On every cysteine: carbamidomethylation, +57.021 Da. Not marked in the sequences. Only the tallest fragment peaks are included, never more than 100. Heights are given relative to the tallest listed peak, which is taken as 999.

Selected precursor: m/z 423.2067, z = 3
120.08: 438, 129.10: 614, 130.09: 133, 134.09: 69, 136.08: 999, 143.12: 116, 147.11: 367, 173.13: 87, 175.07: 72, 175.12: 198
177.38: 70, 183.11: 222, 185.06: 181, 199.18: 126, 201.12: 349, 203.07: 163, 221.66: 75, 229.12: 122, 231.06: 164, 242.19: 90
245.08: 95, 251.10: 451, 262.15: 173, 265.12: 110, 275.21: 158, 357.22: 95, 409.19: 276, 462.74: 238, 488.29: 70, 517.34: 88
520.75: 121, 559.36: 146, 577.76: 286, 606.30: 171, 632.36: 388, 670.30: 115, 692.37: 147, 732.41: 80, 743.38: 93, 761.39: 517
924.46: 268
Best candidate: LDDYEDELKK - almost certain
Intensity explained: 58% | Species: Caenorhabditis elegans | Measured neutral mass: 1266.598 Da
Labelled peaks: 129.10 [y1-H2O] | 130.09 [y1-NH3] | 136.08 [imm(Y)] | 147.11 [y1] | 201.12 [a2] | 203.07 [int. DD-CO] | 229.12 [b2] | 231.06 [int. DD] | 242.19 [int. LK] | 245.08 [int. ED] | 275.21 [y2] | 462.74 [y7^2+] | 517.34 [y4] | 577.76 [y9^2+] | 632.36 [y5] | 761.39 [y6] | 924.46 [y7]

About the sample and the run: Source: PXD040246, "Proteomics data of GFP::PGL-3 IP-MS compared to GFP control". Species: Caenorhabditis elegans. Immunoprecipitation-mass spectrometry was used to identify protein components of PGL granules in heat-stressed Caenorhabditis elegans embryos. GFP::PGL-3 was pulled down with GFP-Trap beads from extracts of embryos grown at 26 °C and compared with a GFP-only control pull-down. Sample details: material: embryos; treatment: heat stress (26 °C); extract: GFP-Trap immunoprecipitation. Digestion protease: trypsin. Precursors were fragmented using HCD; instrument: Orbitrap Exploris 480.